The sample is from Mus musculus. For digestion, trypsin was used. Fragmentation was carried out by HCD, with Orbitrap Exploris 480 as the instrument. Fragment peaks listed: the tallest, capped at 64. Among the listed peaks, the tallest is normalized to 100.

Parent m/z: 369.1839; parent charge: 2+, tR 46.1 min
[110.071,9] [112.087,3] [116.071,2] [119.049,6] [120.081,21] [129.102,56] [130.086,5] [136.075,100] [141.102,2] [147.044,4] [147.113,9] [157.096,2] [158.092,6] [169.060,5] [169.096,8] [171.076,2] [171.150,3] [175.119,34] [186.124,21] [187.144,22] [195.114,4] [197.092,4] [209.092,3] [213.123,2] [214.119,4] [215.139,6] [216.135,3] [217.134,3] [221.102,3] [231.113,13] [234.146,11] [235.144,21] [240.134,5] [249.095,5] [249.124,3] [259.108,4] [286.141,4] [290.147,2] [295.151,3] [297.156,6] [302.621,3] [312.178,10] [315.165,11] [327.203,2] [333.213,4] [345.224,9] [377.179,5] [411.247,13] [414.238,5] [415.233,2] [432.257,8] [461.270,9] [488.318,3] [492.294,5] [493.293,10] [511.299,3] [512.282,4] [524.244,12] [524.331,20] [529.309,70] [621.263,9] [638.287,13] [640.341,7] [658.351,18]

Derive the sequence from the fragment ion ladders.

The precursor at m/z 369.1839, charge 2+, has a neutral mass of 736.353 Da.

With water plus a proton (19.018) as the starting point, the y ladder from the C-terminus reads:
y1 175.119: +156.101 = R
y2 290.147: +115.028 = D
y4 524.244: +234.097 = a gap consistent with A + Y, or F + S, or H + P
y 638.287: +114.043 = perhaps N, or G + G
Mass difference, last y ion to MH+: 99.07 = V

b series (read from the N-terminus; start 1.007, a proton):
b 157.096: +156.089 = a gap consistent with R, or G + V
b 214.119: +57.023 = G
b 377.179: +163.060 = Y
Difference between MH+ less water and the last b ion: 342.17 = a gap consistent with R + W

Across the two ladders, b 157.096 to the complement of y 638.287: 57.02 = G
Across the two ladders, b 377.179 to the complement of y 290.147: 71.04 = A

Result: VGGYADR, 736.350 Da (calculated).

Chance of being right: 99%
Peak identities: Imm-R-NH3 (112.087); a(2) (129.102); Imm-Y (136.075); b(2) (157.096); y(1)-NH3 (158.092); y(1) (175.119); a(3) (186.124); b(3) (214.119); y(2) (290.147); b(4) (377.179); y(4) (524.244); y(6)-NH3 (621.263); y(6) (638.287)
Probable second peptide in the scan: YVGKEPSGLR, charge 3, m/z 369.20; its peaks: y(3) (345.224); y(4) (432.257); y(5) (529.309); y(6) (658.351)